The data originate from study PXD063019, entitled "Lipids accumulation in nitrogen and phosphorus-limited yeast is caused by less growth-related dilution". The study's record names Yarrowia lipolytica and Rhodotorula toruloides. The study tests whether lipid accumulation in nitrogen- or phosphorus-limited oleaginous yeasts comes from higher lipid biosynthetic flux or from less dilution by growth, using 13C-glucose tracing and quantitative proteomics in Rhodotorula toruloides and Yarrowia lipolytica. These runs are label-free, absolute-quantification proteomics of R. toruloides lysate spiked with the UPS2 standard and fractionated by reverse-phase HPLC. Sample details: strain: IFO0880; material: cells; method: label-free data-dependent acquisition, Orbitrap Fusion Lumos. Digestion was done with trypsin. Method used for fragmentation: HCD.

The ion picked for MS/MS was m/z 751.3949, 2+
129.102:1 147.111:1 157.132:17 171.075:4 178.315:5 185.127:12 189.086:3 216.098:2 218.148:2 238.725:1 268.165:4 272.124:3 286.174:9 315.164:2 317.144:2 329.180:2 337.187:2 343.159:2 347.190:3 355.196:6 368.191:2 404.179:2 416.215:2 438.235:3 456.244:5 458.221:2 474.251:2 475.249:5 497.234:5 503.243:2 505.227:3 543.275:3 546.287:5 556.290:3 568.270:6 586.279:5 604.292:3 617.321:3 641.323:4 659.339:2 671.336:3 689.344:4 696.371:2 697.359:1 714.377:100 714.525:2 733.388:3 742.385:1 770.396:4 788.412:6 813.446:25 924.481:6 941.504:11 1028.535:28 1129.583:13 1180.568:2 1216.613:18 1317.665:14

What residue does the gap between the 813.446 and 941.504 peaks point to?
The two peaks differ by 128.058; this matches glutamine (Q), residue mass 128.059.

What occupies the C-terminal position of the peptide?
K = lysine.

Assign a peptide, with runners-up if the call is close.
AITSTSQVPAAQEAK, 99%

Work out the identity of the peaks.
129.102 is y1-H2O; 147.111 is y1; 157.132 is a2; 171.075 is int(TS-H2O); 185.127 is b2; 189.086 is int(TS); 216.098 is int(SQ); 218.148 is y2; 268.165 is b3-H2O; 286.174 is b3; 315.164 is int(SQV); 317.144 is int(TSQ); 329.180 is y3-H2O; 347.190 is y3; 355.196 is b4-H2O; 368.191 is int(PAAQ); 404.179 is int(STSQ); 416.215 is int(TSQV); 456.244 is b5-H2O; 458.221 is y4-NH3; 474.251 is b5; 475.249 is y4; 497.234 is int(PAAQE); 543.275 is b6-H2O; 546.287 is y5; 556.290 is y11-H2O^2; 568.270 is int(PAAQEA); 617.321 is y6; 659.339 is y13^2; 671.336 is b7-H2O; 689.344 is b7; 696.371 is y7-H2O; 697.359 is y7-NH3; 714.377 is y7; 742.385 is parent-H2O^2; 770.396 is b8-H2O; 788.412 is b8; 813.446 is y8; 924.481 is y9-NH3; 941.504 is y9; 1028.535 is y10; 1129.583 is y11; 1216.613 is y12; 1317.665 is y13

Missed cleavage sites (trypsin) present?
There are none.

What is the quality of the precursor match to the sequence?
theoretical_mz=751.3965; error=-2.1 ppm.

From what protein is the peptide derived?
Nucleoporin protein Ndc1-Nup (AAT19DRAFT_15277, A0A2T0A6T4, Rhodotorula toruloides), residues 464 to 478 (other genes whose proteins hold it: 1).